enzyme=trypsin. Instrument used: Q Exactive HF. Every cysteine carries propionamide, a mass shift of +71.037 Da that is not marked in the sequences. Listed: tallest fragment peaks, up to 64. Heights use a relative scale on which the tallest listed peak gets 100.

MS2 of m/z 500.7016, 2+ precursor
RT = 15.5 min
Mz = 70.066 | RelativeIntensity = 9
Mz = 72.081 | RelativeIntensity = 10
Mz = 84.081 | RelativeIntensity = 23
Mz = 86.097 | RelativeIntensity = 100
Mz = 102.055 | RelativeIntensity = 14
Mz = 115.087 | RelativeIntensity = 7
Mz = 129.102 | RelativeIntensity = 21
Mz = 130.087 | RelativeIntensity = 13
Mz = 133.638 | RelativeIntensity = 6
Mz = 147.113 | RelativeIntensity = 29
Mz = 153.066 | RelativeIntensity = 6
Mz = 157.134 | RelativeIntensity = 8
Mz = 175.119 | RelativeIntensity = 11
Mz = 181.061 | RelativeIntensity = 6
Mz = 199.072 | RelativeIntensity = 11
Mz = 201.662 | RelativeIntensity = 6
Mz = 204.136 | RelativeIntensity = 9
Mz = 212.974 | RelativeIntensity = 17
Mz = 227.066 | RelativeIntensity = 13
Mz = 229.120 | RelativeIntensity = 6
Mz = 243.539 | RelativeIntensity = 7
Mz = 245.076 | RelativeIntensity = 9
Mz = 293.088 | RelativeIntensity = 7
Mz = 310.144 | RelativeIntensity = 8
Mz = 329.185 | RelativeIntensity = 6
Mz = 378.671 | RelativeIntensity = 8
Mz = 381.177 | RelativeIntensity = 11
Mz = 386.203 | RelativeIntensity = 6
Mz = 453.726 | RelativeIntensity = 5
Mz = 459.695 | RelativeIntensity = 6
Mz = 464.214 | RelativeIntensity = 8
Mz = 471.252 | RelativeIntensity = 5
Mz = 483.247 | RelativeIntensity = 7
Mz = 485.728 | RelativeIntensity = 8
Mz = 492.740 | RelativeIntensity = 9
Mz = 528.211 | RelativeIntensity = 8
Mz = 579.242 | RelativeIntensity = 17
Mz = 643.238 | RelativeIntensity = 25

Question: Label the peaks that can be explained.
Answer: K-NH3 immonium at 84.08; L/I immonium at 86.10; a1 at 102.06; y1-H2O at 129.10; y1-NH3 at 130.09; y1 at 147.11; b2-H2O at 227.07; b2 at 245.08; y2 at 310.14; y6^2+ at 378.67; y3 at 381.18; y4-CH4SO at 464.21; y4 at 528.21; y5-CH4SO at 579.24; y5 at 643.24

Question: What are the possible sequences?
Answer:
- EDIDM[Oxidation]AM[Dioxidation]K (high)

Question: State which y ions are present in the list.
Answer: y1, y2, y3, y4, y5 and y6.